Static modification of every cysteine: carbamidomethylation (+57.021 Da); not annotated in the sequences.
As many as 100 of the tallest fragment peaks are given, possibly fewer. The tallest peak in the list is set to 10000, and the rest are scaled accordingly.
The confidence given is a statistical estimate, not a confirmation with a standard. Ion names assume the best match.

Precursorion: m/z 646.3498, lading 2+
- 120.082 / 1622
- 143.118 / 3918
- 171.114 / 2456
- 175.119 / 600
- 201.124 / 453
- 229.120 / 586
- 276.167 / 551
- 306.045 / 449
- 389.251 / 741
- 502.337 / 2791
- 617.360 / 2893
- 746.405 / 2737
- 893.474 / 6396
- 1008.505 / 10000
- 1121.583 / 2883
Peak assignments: 175.119 -> y1, 276.167 -> y2, 389.251 -> y3, 502.337 -> y4, 617.360 -> y5, 746.405 -> y6, 893.474 -> y7, 1008.505 -> y8, 1121.583 -> y9, 171.114 -> b2, 143.118 -> a2, 201.124 -> LD-CO internal, 229.120 -> LD internal, 120.082 -> F immonium
Interpretation: GLLDFEDLITR [99%]
Modified residues: none | Molecular formula: C58H94N14O19 | Monoisotopic mass: 1290.6820 Da | Intensity explained: 99% | Backbone bonds with an ion: 9 of 10 | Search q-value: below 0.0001 | Order not shown by the fragments: G1-L2

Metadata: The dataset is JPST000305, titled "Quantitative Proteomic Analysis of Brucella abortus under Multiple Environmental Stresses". The biological source of the sample is Brucella abortus. The sample: strain: 104-M; material: cells. Digestion: trypsin. These spectra were measured on Q Exactive.